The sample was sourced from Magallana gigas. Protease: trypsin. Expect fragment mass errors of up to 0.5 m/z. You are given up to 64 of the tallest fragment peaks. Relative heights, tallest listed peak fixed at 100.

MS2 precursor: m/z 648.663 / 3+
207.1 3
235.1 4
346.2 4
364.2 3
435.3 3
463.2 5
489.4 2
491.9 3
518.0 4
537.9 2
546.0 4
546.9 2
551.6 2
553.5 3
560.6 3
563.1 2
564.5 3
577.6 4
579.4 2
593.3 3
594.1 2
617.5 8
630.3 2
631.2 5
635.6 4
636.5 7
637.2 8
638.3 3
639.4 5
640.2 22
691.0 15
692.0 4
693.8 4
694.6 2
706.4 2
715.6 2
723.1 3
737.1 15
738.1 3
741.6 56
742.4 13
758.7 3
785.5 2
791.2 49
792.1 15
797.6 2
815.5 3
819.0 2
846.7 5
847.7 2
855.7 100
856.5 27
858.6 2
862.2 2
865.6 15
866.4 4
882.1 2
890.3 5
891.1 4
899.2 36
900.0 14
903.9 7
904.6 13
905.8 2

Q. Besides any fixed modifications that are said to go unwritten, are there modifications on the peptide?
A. Negative.

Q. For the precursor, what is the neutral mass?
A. Subtract 1.00728 from the m/z and multiply the result by 3: 1942.967 Da.

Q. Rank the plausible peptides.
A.
  FSEVTFQAGPEDKYVVK	very strong

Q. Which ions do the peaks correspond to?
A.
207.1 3 a(2)
235.1 4 b(2)
346.2 4 ?
364.2 3 b(3)
435.3 3 ?
463.2 5 b(4)
489.4 2 ?
491.9 3 ?
518.0 4 y(9)^2
537.9 2 ?
546.0 4 ?
546.9 2 ?
551.6 2 ?
553.5 3 y(10)^2
560.6 3 ?
563.1 2 ?
564.5 3 ?
577.6 4 ?
579.4 2 ?
593.3 3 ?
594.1 2 ?
617.5 8 y(11)^2
630.3 2 ?
631.2 5 ?
635.6 4 ?
636.5 7 y(5)
637.2 8 ?
638.3 3 ?
639.4 5 ?
640.2 22 ?
691.0 15 y(12)^2
692.0 4 ?
693.8 4 ?
694.6 2 ?
706.4 2 ?
715.6 2 ?
723.1 3 ?
737.1 15 ?
738.1 3 ?
741.6 56 y(13)^2
742.4 13 ?
758.7 3 ?
785.5 2 ?
791.2 49 y(14)^2
792.1 15 ?
797.6 2 ?
815.5 3 ?
819.0 2 ?
846.7 5 ?
847.7 2 ?
855.7 100 y(15)^2
856.5 27 ?
858.6 2 ?
862.2 2 ?
865.6 15 ?
866.4 4 ?
882.1 2 ?
890.3 5 ?
891.1 4 ?
899.2 36 y(16)^2
900.0 14 ?
903.9 7 ?
904.6 13 ?
905.8 2 ?

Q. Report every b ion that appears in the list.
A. b2, b3 and b4.

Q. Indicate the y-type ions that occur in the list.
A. y5, y9, y10, y11, y12, y13, y14, y15 and y16.

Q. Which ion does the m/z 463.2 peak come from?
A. The m/z 463.2 peak is b(4), meaning the first 4 residues (FSEV), charge 1+.